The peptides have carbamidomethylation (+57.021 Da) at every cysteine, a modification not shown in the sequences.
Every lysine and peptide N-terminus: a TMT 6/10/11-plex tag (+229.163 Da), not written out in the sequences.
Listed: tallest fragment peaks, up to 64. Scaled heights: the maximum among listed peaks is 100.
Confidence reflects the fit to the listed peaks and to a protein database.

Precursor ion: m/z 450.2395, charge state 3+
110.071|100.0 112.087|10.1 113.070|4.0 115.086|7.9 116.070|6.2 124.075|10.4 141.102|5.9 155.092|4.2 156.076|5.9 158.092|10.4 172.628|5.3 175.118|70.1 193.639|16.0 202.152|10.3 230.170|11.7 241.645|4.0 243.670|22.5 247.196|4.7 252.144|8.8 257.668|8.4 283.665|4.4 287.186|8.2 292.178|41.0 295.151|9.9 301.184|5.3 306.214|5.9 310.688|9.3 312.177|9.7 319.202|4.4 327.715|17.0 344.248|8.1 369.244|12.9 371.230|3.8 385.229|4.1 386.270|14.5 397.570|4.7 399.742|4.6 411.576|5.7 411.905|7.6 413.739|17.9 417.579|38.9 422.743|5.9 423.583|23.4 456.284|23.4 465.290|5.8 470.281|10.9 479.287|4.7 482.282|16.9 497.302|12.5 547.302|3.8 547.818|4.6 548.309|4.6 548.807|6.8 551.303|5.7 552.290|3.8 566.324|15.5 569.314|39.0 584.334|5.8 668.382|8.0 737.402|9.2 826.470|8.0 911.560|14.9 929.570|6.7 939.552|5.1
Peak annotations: imm(H) = 110.071; y1 = 175.118; b3-H3PO4^2 = 292.178; y5 = 569.314; prec-H3PO4^3 = 417.579; b6-H3PO4^2 = 413.739; y4 = 482.282; b1^2 = 193.639; b1 = 386.270; b2-NH3 = 497.302; whole tag = 230.170; b7-H3PO4^2 = 470.281; y1-NH3 = 158.092; imm(R-NH3) = 112.087; y2-NH3 = 295.151; y2 = 312.177; y7-H3PO4 = 737.402; b2^2 = 257.668; b6-H3PO4 = 826.470; y6 = 668.382; y5-H2O = 551.303; b7-H3PO4 = 939.552; b5-H3PO4^2 = 385.229; y4^2 = 241.645; y5-NH3 = 552.290
Putative peptide: RQS[+79.9663]VSGLHR
Assignment confidence: very high
Modifications: phosphorylation on S3
Chemical formula: C50[13C]4H95N19[15N]O18P
Monoisotopic mass: 1347.6975 Da
Precursor mass error: -0.6 ppm
Share of listed intensity explained: 60%
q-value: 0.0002
Source protein: Leucine-rich repeat-containing protein 47 (LRRC47, Q8N1G4)
Residues: 429-437
Protein's organism: Homo sapiens
Precursor neutral mass: 1347.697 Da

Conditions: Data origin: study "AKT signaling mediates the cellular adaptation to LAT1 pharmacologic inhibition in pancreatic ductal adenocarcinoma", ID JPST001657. Taxonomy: Homo sapiens. Proteins were cut into peptides with trypsin. For these measurements the instrument was Q Exactive.